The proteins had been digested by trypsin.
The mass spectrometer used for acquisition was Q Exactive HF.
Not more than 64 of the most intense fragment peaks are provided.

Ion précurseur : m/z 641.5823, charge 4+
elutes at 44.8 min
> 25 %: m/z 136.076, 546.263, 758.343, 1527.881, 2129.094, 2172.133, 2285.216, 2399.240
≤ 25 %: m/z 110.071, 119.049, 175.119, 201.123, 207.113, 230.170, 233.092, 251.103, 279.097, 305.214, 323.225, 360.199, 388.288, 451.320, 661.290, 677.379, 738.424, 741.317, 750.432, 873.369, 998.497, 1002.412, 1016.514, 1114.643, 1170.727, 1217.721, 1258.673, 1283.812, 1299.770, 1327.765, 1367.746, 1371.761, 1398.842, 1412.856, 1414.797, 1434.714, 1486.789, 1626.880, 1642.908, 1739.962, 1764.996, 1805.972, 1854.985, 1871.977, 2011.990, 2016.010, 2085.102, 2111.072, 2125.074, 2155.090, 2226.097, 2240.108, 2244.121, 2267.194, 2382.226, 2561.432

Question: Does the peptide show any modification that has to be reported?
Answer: Yes, as follows: a TMTpro tag on K11.

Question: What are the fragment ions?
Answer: y1 +R 175.119, y3 +NA 360.199, y5 +GE 546.263, y6 +D 661.290, y7 +P 758.343, y8 +D 873.369, y9 +E 1002.412, y10 +K(+304.21) 1434.714, y14 1871.977, y16 +GR 2085.102, y17 +S 2172.133, y18 +L 2285.216, b2 +YD 279.097, b9 1016.514, b13 1805.972, y7-NH3 741.317, y17-NH3 2155.090, y18-H2O 2267.194, y19-H2O 2382.226, b9-H2O 998.497, a2 251.103, int LS 201.123, int K(+304.21)ED 677.379, Imm-Y 136.076, cleaved tag 305.214

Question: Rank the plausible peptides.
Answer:
1. YDLSGRPLNIK(+304.21)EDPDGENAR, probability 0.99

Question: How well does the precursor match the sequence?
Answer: The calculated m/z is 641.5822, so the error is +0.1 ppm.

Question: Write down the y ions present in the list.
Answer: y1, y3, y5, y6, y7, y8, y9, y10, y14, y16, y17 and y18.

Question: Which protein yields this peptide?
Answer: Myelin expression factor 2 (Myef2, A0A0G2K402), residues 155 to 174; the same sequence is also encoded elsewhere (other genes: 2).

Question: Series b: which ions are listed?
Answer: b2, b9 and b13.